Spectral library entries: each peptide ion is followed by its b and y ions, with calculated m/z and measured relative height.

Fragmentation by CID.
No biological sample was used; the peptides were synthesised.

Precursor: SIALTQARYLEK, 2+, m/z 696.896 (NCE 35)
201.123	8	b2
272.160	30	b3
276.155	14	y2
385.245	14	b4
389.239	10	y3
390.224	4	y6++
421.248	6	b8++
454.253	10	y7++
486.292	16	b5
502.780	12	b9++
504.777	22	y8++
552.303	24	y4
559.322	20	b10++
561.319	44	y9++
596.838	100	y10++
614.351	14	b6
623.843	22	b11++
653.380	38	y11++
685.388	18	b7
708.404	24	y5
779.441	44	y6
841.489	26	b8
907.500	46	y7
1004.552	28	b9
1008.547	80	y8
1117.636	78	b10
1121.631	22	y9
1192.668	32	y10
1246.679	68	b11

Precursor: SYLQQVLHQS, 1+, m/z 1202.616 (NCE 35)
371.167	4	y3
484.251	5	y4
583.320	4	y5
620.304	1	b5
711.378	2	y6
719.372	8	b6
832.456	10	b7
839.437	2	y7
952.521	9	y8
969.515	52	b8
1097.574	100	b9
1115.584	6	y9

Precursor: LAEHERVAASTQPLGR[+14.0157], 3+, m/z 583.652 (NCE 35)
185.128	2	b2
189.135	2	y1
228.650	5	y4++
246.156	4	y2
314.171	2	b3
343.203	2	y6++
359.240	3	y3
368.690	7	b6++
386.719	1	y7++
418.225	6	b7++
451.230	3	b4
453.743	25	b8++
456.293	100	y4
489.262	35	b9++
532.778	19	b10++
647.331	68	b12++
649.862	14	y12++
685.399	12	y6
695.857	1	b13++
718.392	33	y13++
736.374	4	b6
752.399	3	b14++
772.431	15	y7
780.910	1	b15++
782.913	27	y14++
818.432	7	y15++
835.442	3	b7
843.468	12	y8
906.479	5	b8
914.505	3	y9
977.516	8	b9
1064.548	3	b10
1165.596	2	b11
1293.655	2	b12

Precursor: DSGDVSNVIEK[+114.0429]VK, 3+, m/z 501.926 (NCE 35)
147.113	1	y1
203.066	13	b2
246.181	2	y2
309.184	2	y4++
365.727	18	y5++
375.115	4	b4
415.261	6	y6++
472.282	5	y7++
474.183	9	b5
488.319	9	y3
515.798	34	y8++
565.332	25	y9++
617.362	34	y4
622.846	24	y10++
629.799	3	b11++
651.357	100	y11++
675.258	11	b7
679.333	3	b12++
694.873	5	y12++
730.446	23	y5
774.326	14	b8
829.514	2	y6
887.411	1	b9

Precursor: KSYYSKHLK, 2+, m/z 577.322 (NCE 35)
260.197	5	y2
388.227	5	y6++
397.256	21	y3
447.727	5	b7++
469.758	21	y7++
504.269	47	b8++
513.274	100	y8++
525.351	16	y4
542.261	21	b4
612.383	16	y5
629.293	11	b5
757.388	21	b6
775.446	16	y6
938.509	21	y7
1007.531	47	b8
1025.542	58	y8

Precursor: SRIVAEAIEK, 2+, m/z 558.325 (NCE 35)
244.140	20	b2
328.690	4	b6++
357.224	28	b3
380.216	2	y7++
389.239	1	y3
420.751	2	b8++
436.758	4	y8++
456.293	20	b4
460.277	1	y4
485.272	3	b9++
514.809	5	y9++
527.330	5	b5
660.356	100	y6
759.425	80	y7
872.509	15	y8
969.536	6	b9

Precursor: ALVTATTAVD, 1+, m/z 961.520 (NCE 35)
385.245	1	b4
456.282	3	b5
506.246	2	y5
557.329	6	b6
577.283	2	y6
658.377	7	b7
678.330	4	y7
729.414	59	b8
777.399	1	y8
828.483	100	b9
890.483	4	y9

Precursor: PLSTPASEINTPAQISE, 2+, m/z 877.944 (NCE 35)
298.176	2	b3
348.177	4	y3
399.224	7	b4
476.235	4	y4
496.277	2	b5
547.272	2	y5
567.314	5	b6
644.325	100	y6
654.346	3	b7
745.373	35	y7
783.388	28	b8
859.416	31	y8
896.472	21	b9
972.500	22	y9
1010.515	29	b10
1101.542	4	y10
1111.563	71	b11
1188.574	7	y11
1208.616	1	b12
1279.653	5	b13
1356.664	9	y13
1407.711	9	b14
1457.712	3	y14
1520.796	6	b15

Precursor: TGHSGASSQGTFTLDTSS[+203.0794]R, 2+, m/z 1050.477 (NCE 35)
296.135	2	b3
383.167	2	b4
511.226	12	b6
552.262	3	y3
598.258	7	b7
653.310	30	y4
685.290	6	b8
768.337	20	y5
795.368	7	y13++
813.349	23	b9
859.397	1	y15++
870.370	100	b10
881.421	9	y6
902.913	4	y16++
963.422	2	b18++
971.418	68	b11
982.469	17	y7
999.954	3	y18++
1118.486	14	b12
1129.537	12	y8
1219.534	9	b13
1230.585	3	y9
1287.606	21	y10
1332.618	25	b14
1415.665	8	y11
1447.645	46	b15
1502.697	12	y12
1548.693	8	b16
1589.729	13	y13
1660.766	4	y14
1717.787	6	y15
1804.820	13	y16

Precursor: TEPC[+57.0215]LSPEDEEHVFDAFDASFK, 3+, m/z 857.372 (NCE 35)
941.910	21	y16++
985.426	29	y17++
1041.968	14	y18++
1170.510	100	y20++

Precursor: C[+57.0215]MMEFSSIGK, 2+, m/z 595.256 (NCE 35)
204.134	6	y2
292.078	23	b2
317.218	4	y3
404.250	8	y4
423.119	21	b3
449.721	3	y8++
491.282	18	y5
515.241	1	y9++
552.161	13	b4
638.351	34	y6
699.230	5	b5
767.393	45	y7
786.262	3	b6
873.294	1	b7
898.434	100	y8
986.378	4	b8
1029.474	3	y9
1043.400	5	b9

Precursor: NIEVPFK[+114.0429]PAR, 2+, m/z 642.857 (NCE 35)
228.134	15	b2
343.209	12	y3
357.177	32	b3
415.238	13	y6++
456.245	29	b4
464.772	4	y7++
520.282	3	b8++
529.293	7	y8++
555.801	2	b9++
585.347	6	y4
585.835	3	y9++
700.366	1	b6
732.415	2	y5
829.468	100	y6
928.536	13	y7
942.504	6	b7
1057.579	14	y8